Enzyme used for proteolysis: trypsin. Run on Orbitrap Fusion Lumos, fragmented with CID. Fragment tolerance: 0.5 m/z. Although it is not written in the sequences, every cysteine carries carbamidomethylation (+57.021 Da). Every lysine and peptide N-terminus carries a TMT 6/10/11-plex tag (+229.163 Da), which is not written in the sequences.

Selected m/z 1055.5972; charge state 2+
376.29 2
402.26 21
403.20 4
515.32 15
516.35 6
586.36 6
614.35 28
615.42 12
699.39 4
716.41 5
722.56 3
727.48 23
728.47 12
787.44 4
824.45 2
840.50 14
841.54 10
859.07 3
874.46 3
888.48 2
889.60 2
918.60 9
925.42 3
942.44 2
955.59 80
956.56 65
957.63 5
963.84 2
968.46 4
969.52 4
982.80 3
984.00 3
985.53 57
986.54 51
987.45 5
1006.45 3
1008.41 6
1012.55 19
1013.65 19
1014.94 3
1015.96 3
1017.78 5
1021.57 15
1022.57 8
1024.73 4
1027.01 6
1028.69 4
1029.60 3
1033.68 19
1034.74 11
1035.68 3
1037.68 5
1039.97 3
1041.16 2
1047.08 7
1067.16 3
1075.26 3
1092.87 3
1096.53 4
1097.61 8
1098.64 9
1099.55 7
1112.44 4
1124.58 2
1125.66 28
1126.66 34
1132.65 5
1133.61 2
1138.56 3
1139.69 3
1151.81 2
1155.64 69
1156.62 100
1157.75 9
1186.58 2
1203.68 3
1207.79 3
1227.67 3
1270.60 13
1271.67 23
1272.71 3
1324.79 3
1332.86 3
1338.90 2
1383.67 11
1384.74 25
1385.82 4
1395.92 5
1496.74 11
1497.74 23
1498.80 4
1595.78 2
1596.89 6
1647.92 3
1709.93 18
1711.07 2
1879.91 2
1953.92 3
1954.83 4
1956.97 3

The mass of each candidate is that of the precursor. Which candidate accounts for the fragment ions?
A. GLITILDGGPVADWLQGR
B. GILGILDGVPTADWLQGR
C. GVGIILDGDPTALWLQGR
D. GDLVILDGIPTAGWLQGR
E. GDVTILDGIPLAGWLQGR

D: GDLVILDGIPTAGWLQGR. Count the b and y ions that match: 12 for A, 2 for B, 3 for C, 18 for D and 4 for E.

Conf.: very strong
Annotation:
- b2, 402.26
- b2 isotope, 403.20
- b3, 515.32
- b3 isotope, 516.35
- a4, 586.36
- b4, 614.35
- b4 isotope, 615.42
- y6, 716.41
- b5, 727.48
- b5 isotope, 728.47
- y7, 787.44
- b6, 840.50
- y8, 888.48
- b7, 955.59
- y9-NH3, 968.46
- y9, 985.53
- b8, 1012.55
- y10, 1098.64
- y10 isotope, 1099.55
- b9, 1125.66
- y11-NH3, 1138.56
- y11, 1155.64
- y12, 1270.60
- y13, 1383.67
- y14, 1496.74